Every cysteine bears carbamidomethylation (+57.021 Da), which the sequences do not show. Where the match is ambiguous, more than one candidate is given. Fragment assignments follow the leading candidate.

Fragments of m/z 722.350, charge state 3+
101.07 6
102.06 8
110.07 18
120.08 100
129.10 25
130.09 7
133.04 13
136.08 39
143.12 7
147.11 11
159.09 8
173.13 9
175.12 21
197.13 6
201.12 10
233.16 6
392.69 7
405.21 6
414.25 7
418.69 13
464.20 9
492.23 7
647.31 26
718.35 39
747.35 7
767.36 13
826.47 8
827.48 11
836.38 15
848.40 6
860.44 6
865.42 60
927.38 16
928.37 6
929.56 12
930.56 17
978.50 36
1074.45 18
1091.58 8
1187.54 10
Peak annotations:
175.12 → y(1)
405.21 → y(3)
647.31 → y(5)
718.35 → y(6)
865.42 → y(7)
978.50 → y(8)
1091.58 → y(9)
197.13 → b(2)
767.36 → b(7)
927.38 → b(8)
1074.45 → b(9)
1187.54 → b(10)
848.40 → y(7)-NH3
747.35 → int. PTQCFL
101.07 → Q immonium
102.06 → E immonium
120.08 → F immonium
133.04 → C(cam) immonium
First choice: VPEDPTQCFLLFANQTER 0.99
Modifications: only the fixed ones | Formula: C95H145N25O31S | Explained intensity: 61% | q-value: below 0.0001 | Protein match: NADH-cytochrome b5 reductase 1 (Cyb5r1, Q9DB73) | Position in protein: 201-218 | Species: Mus musculus | Precursor neutral mass: 2164.028 Da | Order taken from the database: V1-P2, E3-Q7, N14-Q15, T16-E17

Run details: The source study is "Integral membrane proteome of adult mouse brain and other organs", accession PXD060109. The sample is from Mus musculus. Experimental condition: genotype: wild type; material: skeletal muscle; extract: integral membrane fraction (carbonate-extracted); time: adult. The digest was prepared with trypsin.